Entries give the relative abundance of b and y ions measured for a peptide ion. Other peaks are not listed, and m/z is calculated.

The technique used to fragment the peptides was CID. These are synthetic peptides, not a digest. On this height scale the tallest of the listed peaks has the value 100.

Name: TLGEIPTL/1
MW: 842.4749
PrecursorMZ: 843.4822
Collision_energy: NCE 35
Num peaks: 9
272.160 2 b(3)
330.202 66 y(3)
401.203 20 b(4)
443.286 14 y(4)
514.287 100 b(5)
572.329 2 y(5)
611.340 6 b(6)
629.350 6 y(6)
712.388 32 b(7)

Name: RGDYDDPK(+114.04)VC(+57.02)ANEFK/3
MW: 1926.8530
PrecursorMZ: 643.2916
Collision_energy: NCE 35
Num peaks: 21
294.181 4 y(2)
329.157 1 b(3)
434.205 2 y(7)++
492.220 1 b(4)
531.236 4 b(8)++
537.267 2 y(4)
555.274 2 y(8)++
580.770 5 b(9)++
603.800 100 y(9)++
607.247 8 b(5)
608.304 6 y(5)
661.314 3 y(10)++
696.304 1 b(11)++
722.274 57 b(6)
768.334 18 y(6)
800.359 2 y(12)++
817.847 7 b(13)++
819.327 2 b(7)
867.403 13 y(7)
891.381 3 b(14)++
1061.465 1 b(8)

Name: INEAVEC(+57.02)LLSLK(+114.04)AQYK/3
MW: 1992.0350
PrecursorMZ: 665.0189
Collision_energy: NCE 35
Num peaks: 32
228.134 18 b(2)
310.176 10 y(2)
357.177 16 b(3)
376.208 4 y(5)++
428.214 10 b(4)
432.751 10 y(6)++
438.235 9 y(3)
476.267 24 y(7)++
509.272 31 y(4)
527.282 10 b(5)
532.809 8 y(8)++
589.351 8 y(9)++
656.325 14 b(6)
669.366 3 y(10)++
733.887 64 y(11)++
742.893 3 b(12)++
751.410 30 y(5)
778.411 2 b(13)++
783.421 57 y(12)++
816.356 7 b(7)
818.940 63 y(13)++
842.440 3 b(14)++
864.494 11 y(6)
883.461 100 y(14)++
923.972 5 b(15)++
929.440 9 b(8)
940.483 39 y(15)++
951.526 26 y(7)
1042.524 5 b(9)
1064.610 6 y(8)
1129.556 2 b(10)
1177.694 2 y(9)

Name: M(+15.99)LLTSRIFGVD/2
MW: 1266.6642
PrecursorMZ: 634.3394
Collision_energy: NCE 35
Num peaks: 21
233.113 6 y(2)
261.127 7 b(2)
290.135 4 y(3)
374.211 9 b(3)
437.203 10 y(4)
475.258 3 b(4)
489.776 2 b(8)++
504.280 3 y(9)++
518.286 12 b(9)++
550.287 5 y(5)
560.822 1 y(10)++
562.291 2 b(5)
567.821 100 b(10)++
706.388 2 y(6)
718.392 3 b(6)
793.420 6 y(7)
831.476 17 b(7)
894.468 18 y(8)
978.544 21 b(8)
1007.552 10 y(9)
1035.566 11 b(9)

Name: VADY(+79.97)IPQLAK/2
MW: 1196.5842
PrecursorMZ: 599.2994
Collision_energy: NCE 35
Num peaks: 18
171.113 2 b(2)
218.150 3 y(2)
286.140 6 b(3)
331.234 6 y(3)
459.293 3 y(4)
514.247 47 y(8)++
529.169 20 b(4)
549.765 45 y(9)++
556.345 100 y(5)
642.253 38 b(5)
669.429 23 y(6)
739.306 2 b(6)
867.365 5 b(7)
912.459 19 y(7)
980.449 7 b(8)
1027.486 90 y(8)
1051.486 6 b(9)
1098.523 8 y(9)

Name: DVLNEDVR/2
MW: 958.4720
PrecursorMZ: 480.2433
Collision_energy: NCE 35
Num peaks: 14
175.119 6 y(1)
215.103 39 b(2)
274.187 16 y(2)
328.187 16 b(3)
373.196 38 y(6)++
389.214 12 y(3)
422.730 3 y(7)++
442.230 7 b(4)
518.257 16 y(4)
571.272 6 b(5)
632.300 57 y(5)
686.299 10 b(6)
745.384 100 y(6)
785.368 4 b(7)